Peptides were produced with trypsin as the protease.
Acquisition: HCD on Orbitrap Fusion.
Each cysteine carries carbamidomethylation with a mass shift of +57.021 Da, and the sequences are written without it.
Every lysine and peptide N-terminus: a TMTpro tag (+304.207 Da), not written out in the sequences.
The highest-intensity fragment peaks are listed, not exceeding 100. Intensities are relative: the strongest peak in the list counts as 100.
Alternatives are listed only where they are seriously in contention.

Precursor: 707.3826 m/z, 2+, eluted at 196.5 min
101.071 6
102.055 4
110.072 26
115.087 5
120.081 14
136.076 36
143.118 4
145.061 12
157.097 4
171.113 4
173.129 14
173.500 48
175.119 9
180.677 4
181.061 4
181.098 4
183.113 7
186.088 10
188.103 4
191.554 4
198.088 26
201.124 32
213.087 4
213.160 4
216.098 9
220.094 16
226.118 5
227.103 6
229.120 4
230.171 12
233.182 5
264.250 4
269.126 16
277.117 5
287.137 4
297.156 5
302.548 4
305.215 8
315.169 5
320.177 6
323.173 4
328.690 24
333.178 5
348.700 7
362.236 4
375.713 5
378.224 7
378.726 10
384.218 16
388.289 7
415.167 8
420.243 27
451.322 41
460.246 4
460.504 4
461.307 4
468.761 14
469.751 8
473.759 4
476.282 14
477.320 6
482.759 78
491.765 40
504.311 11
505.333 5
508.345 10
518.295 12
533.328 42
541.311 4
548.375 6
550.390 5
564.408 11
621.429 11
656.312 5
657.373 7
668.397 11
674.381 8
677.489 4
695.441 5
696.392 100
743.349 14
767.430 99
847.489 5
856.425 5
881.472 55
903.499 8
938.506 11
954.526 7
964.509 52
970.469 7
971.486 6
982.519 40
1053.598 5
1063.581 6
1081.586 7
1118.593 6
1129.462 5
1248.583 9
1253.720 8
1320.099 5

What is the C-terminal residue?
Glycine, symbol G.

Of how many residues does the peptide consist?
11 residues in total.

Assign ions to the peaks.
220.094 y3, 333.178 y4, 420.243 b1, 533.328 b2, 696.392 b3, 767.430 b4, 881.472 b5, 982.519 b6, 1081.586 b7, 315.169 y4-H2O, 964.509 b6-H2O, 1063.581 b7-H2O, 505.333 a2, 668.397 a3, 954.526 a6, 1053.598 a7, 269.126 ANT-H2O internal, 287.137 ANT internal, 136.076 imm(Y), 305.215 cleaved tag

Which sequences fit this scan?
DLYANTVLSGG (confidence 0.99)

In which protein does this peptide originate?
Actin, cytoplasmic 2 (Actg1, P63260), residues 292 to 302 (not unique: other genes encoding it, 1).

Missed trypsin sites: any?
None.